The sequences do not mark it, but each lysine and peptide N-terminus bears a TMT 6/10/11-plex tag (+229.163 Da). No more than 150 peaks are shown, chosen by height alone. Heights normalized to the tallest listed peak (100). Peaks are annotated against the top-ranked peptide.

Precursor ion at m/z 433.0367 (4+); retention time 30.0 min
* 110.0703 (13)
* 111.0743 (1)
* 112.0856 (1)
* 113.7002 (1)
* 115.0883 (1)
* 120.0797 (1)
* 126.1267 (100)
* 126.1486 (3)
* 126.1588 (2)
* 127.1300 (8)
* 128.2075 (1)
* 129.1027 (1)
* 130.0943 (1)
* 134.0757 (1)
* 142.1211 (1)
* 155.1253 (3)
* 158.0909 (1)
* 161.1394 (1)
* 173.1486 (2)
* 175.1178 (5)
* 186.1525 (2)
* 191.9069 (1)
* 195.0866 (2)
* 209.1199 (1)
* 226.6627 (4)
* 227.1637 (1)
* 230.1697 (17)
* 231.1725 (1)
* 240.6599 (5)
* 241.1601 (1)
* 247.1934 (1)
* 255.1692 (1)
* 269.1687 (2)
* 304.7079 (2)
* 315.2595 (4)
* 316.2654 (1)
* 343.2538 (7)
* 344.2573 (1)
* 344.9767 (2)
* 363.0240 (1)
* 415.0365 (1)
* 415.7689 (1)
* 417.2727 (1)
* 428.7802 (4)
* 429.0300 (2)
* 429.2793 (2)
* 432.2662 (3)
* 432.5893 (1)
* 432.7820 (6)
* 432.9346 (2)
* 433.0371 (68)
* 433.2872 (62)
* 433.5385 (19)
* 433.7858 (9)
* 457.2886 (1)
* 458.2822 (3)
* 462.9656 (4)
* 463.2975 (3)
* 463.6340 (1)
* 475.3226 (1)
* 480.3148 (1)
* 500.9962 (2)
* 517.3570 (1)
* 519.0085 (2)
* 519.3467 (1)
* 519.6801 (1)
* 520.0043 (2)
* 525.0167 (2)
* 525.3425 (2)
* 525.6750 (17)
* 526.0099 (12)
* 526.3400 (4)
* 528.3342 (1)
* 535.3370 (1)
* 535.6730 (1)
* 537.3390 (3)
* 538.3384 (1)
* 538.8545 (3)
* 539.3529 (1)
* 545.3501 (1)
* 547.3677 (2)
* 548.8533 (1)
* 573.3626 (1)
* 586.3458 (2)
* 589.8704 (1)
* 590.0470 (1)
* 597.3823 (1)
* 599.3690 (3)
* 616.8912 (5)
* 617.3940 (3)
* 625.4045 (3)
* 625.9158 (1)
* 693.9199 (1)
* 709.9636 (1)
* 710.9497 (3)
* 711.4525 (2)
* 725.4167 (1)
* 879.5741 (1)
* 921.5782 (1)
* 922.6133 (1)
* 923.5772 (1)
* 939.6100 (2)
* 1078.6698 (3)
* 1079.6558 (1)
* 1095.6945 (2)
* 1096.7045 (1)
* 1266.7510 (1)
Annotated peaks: y1 (175.1178), y5++ (547.3677), y7++ (625.4045), y7+++ (417.2727), y8+++ (462.9656), b1 (343.2538), b2 (480.3148), b2++ (240.6599), b3 (537.3390), b3++ (269.1687), b7++ (599.3690), b8+++ (519.0085), y1-NH3 (158.0909), y5-NH3++ (538.8545), y7-NH3++ (616.8912), a1 (315.2595), precursor-NH3++++ (428.7802), precursor++++ (433.0371), H immonium (110.0703), R-NH3 immonium (112.0856), F immonium (120.0797), tag ion (230.1697), reporter (126.1267), reporter (127.1300), H immonium isotope (111.0743), tag ion isotope (231.1725), b2++ isotope (241.1601), a1 isotope (316.2654), b1 isotope (344.2573), precursor-NH3++++ isotope (429.0300), precursor-NH3++++ 2nd isotope (429.2793), precursor++++ isotope (433.2872), precursor++++ 2nd isotope (433.5385), precursor++++ 3rd isotope (433.7858), y8+++ isotope (463.2975), y8+++ 2nd isotope (463.6340), b8+++ isotope (519.3467), b8+++ 2nd isotope (519.6801), b3 isotope (538.3384), y5-NH3++ isotope (539.3529), y7-NH3++ isotope (617.3940)
Possible peptides:
1. IHGVGFKKR, very high, 98%
Chemical formula: C72[13C]12H140N19[15N]3O16
Intensity explained: 74%
Cleavages seen: 6 of 8
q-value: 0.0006
Neutral mass: 1728.118 Da

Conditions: Species in the dataset: Homo sapiens and Rattus norvegicus. Proteins were subjected to digestion with Arg-C. MS2 spectra: HCD, acquired on Orbitrap Fusion Lumos.